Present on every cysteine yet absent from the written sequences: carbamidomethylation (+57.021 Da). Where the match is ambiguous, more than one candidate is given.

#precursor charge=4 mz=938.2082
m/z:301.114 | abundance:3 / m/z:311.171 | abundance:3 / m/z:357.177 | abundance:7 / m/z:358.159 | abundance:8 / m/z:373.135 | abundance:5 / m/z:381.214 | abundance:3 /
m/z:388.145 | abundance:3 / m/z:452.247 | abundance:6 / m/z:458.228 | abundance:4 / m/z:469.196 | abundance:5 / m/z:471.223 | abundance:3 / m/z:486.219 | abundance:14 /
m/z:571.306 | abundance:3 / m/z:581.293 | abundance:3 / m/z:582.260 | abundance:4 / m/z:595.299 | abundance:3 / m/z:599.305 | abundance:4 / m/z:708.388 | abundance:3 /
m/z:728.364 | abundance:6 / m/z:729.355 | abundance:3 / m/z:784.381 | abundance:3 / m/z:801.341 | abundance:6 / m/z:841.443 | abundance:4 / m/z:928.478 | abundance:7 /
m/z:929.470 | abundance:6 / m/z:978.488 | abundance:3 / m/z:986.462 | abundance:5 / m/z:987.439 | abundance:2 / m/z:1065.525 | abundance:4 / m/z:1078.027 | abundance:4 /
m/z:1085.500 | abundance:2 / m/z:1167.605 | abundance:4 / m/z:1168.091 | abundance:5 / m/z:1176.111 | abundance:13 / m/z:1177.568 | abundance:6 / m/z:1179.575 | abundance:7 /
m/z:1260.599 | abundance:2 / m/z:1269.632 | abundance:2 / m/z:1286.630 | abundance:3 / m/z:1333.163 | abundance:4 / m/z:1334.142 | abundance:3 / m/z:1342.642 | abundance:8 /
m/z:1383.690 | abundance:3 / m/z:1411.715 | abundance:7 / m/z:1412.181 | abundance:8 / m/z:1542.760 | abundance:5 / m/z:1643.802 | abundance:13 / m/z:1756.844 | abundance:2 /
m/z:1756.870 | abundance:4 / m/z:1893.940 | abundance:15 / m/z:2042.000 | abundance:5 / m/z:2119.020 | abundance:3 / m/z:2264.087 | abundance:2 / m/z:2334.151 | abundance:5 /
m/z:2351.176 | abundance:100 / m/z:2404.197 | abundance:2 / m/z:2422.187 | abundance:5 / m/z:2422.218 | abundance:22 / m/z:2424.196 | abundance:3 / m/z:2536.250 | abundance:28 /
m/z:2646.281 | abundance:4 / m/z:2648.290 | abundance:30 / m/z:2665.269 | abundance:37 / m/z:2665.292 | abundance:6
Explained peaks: 2351.176: y20; 2648.290: y23-NH3; 2536.250: y22; 2422.218: y21; 1893.940: y16; 486.219: b4; 1643.802: y14; 1176.111: y20^2; 1342.642: y11; 358.159: int(DEL); 928.478: y8; 357.177: b3; 1179.575: y10; 728.364: y6; 452.247: y4; 2665.292: y23; 2334.151: y20-NH3; 1542.760: y13; 469.196: b4-NH3; 373.135: int(QDE); 599.305: b5; 1065.525: y9; 841.443: y7; 1756.870: y15; 1333.163: y23^2; 1078.027: y18^2; 595.299: int(PVNFH); 381.214: y3; 1334.142: b24-H2O^2; 581.293: y5; 301.114: int(DQG); 311.171: int(PVN); 571.306: a5; 388.145: int(SDQG); 2404.197: y21-H2O; 1085.500: b10
Peptide: IQDELSDQGVENAPVNFHLTSIYNHSIFEAFSK
Posterior probability: 0.99
Next best: -
Elemental formula: C168H249N43O55; Calculated monoisotopic mass: 3748.8009 Da; Share of listed intensity explained: 72%; Backbone bonds with an ion: 21 of 32; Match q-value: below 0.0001; Organism: Sordaria macrospora; Neutral mass: 3748.804 Da; Order taken from the database: I1-D3, S6-V10, P14-V15, N16-F17, S21-I22, F31-K33

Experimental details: Taxonomy: Sordaria macrospora. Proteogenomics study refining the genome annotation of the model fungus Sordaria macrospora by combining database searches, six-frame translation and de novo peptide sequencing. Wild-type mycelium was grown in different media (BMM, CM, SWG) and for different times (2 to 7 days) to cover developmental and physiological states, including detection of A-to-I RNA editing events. Sample details: strain: R19027 (wild type); genotype: wild type; genome: PRJNA391581; material: mycelium; time: 7 days; medium: BMM liquid medium; method: trypsin digestion, pH 8. The digest was prepared with trypsin.